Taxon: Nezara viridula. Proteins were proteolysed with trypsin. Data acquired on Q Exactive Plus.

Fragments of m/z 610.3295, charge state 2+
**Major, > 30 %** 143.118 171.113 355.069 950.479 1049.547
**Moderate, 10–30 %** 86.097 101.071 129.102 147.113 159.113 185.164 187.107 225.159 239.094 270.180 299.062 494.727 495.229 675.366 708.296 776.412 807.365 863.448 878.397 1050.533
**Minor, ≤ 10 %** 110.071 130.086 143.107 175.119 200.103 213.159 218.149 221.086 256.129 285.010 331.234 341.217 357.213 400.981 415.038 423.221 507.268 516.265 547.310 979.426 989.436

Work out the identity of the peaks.
* 147.11 = y1
* 218.15 = y2
* 331.23 = y3
* 547.31 = y5
* 675.37 = y6
* 776.41 = y7
* 863.45 = y8
* 950.48 = y9
* 1049.55 = y10
* 171.11 = b2
* 270.18 = b3
* 357.21 = b4
* 129.10 = y1-H2O
* 130.09 = y1-NH3
* 423.22 = y8-H2O++
* 143.12 = a2
* 159.11 = int(VS-CO)
* 187.11 = int(VS)
* 86.10 = imm. L/I
* 101.07 = imm. Q

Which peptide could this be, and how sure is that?
AVVSSTQSEIAK (prob. 99%)
Looks chimeric with: VLQAVGC[+57.0215]ESGAK, 2+, precursor 609.81. Ions: b2 213.16, b3 341.22, y7 708.30, y8 807.37, y9 878.40